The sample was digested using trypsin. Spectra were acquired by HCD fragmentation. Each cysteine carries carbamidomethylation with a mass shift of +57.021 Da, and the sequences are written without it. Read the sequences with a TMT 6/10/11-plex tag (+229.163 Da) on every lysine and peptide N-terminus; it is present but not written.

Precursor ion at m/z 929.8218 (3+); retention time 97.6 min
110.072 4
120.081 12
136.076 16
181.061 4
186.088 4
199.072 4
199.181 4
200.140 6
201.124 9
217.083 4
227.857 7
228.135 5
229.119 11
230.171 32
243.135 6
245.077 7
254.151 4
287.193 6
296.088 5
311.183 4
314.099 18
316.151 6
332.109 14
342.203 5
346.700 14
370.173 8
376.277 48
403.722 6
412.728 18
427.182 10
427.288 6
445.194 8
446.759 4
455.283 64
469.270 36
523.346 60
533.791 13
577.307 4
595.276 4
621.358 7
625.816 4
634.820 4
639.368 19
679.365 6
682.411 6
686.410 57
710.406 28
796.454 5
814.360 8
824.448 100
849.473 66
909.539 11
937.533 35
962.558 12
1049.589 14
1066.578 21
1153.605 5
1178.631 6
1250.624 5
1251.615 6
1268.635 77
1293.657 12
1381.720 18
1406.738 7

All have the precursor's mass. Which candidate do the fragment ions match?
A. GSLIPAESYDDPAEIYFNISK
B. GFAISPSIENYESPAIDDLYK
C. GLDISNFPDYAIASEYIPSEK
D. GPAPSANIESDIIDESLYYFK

D, peptide GPAPSANIESDIIDESLYYFK.

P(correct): 0.99
What each peak is: immonium F = 120.081; immonium Y = 136.076; internal AN = 186.088; internal ES-H2O = 199.072; internal NI-CO = 200.140; internal SL = 201.124; internal ES = 217.083; internal NI = 228.135; internal DI = 229.119; tag ion = 230.171; internal IE = 243.135; internal DE = 245.077; b1 = 287.193; internal ESD-H2O = 314.099; internal SDI = 316.151; internal ESD = 332.109; internal DII = 342.203; internal PSAN = 370.173; y1 = 376.277; a3 = 427.288; internal IESD = 445.194; b3 = 455.283; y2 = 523.346; b5-H2O = 621.358; b5 = 639.368; a6 = 682.411; y3 = 686.410; b6 = 710.406; a7 = 796.454; b7 = 824.448; y4 = 849.473; a8 = 909.539; b8 = 937.533; y5 = 962.558; y6 = 1049.589; b9 = 1066.578; b10 = 1153.605; y7 = 1178.631; b11-H2O = 1250.624; b11-NH3 = 1251.615; b11 = 1268.635; y8 = 1293.657; b12 = 1381.720; y9 = 1406.738